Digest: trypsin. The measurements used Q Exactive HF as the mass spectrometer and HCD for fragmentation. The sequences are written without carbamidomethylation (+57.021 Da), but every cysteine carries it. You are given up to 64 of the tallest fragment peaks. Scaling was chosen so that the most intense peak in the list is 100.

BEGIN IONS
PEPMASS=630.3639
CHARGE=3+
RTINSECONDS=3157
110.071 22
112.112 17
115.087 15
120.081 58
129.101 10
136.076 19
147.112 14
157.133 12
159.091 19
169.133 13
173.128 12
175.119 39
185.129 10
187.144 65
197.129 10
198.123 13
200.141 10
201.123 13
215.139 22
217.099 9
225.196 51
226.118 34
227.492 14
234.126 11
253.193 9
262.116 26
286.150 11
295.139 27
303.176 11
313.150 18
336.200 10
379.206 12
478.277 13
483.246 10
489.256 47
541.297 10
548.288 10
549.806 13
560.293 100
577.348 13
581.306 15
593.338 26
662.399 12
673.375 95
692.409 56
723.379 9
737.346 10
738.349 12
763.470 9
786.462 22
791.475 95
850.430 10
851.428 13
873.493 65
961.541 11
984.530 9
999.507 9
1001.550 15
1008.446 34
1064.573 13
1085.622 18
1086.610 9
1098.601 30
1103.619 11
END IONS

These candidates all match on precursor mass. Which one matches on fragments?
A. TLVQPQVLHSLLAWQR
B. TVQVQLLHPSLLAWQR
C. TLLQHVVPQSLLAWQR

Candidate C.

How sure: 99%
Marked peaks: 175.12 y1, 303.18 y2, 489.26 y3, 560.29 y4, 673.38 y5, 786.46 y6, 873.49 y7, 1001.55 y8, 1098.60 y9, 549.81 y9++, 215.14 b2, 593.34 b5, 692.41 b6, 791.48 b7, 1103.62 b10, 286.15 y2-NH3, 984.53 y8-NH3, 541.30 y9-NH3++, 197.13 b2-H2O, 187.14 a2, 157.13 internal LA-CO, 173.13 internal SL-CO, 185.13 internal LA, 198.12 internal PQ-CO, 201.12 internal SL, 226.12 internal PQ, 295.14 internal PQS-H2O, 313.15 internal PQS, 336.20 internal HVV, 379.21 internal LQH, 478.28 internal LQHV, 110.07 imm. H, 159.09 imm. W